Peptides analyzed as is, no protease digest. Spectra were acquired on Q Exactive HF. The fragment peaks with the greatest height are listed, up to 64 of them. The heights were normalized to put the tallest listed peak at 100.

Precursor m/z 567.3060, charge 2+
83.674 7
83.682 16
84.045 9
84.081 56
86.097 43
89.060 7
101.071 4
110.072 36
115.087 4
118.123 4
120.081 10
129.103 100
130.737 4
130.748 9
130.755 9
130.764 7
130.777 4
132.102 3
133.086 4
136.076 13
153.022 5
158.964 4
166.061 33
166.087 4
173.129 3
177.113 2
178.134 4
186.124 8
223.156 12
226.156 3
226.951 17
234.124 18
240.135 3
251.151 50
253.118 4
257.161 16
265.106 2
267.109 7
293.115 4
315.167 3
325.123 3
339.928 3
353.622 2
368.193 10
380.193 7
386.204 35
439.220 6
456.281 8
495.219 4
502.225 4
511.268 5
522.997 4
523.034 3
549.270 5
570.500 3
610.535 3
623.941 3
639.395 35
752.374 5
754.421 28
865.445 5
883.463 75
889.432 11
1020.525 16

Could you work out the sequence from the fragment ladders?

The precursor's neutral mass is 1132.597 Da, given m/z 567.3060 and charge 2+.

y series, C-terminal residue first, counted from water plus a proton (19.018):
y1 132.102: +113.084 = L/I
y? 639.395: +507.293 = an unread stretch
y? 754.421: +115.026 = D
y? 883.463: +129.042 = E
y? 1020.525: +137.062 = H
Whole peptide (MH+) minus the last y ion: 113.08 = L/I

The b ions, taken from the N-terminus, build up from a proton (1.007):
b2 251.151: +250.144 = a gap that fits H + L/I (order open)
b3 380.193: +129.042 = E
b4 495.219: +115.026 = D
b6 752.374: +257.155 = a gap that fits E + K, or R + T (order open)
b7 889.432: +137.058 = H
Step from the last b ion to MH+ less water: 226.16 = perhaps L/I + L/I

The complement of y 132.102 lies 113.08 from b 889.432: L/I

Putting the steps together: LHED{257.155}HLL. This is not a full sequence. Each L may be isoleucine.

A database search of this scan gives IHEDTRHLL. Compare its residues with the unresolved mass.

- TR: calculated 257.149, observed 257.155
Its calculated mass is 1132.599 Da, and the precursor gives 1132.597.

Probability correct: 99%
Marked peaks: {"84.045": "imm E-H2O", "86.097": "imm L/I", "110.072": "imm H", "132.102": "y(1)", "223.156": "a(2)", "251.151": "b(2)", "380.193": "b(3)", "495.219": "b(4)", "502.225": "int EDTR", "639.395": "y(5)", "752.374": "b(6)", "754.421": "y(6)", "865.445": "y(7)-H2O", "883.463": "y(7)", "889.432": "b(7)", "1020.525": "y(8)"}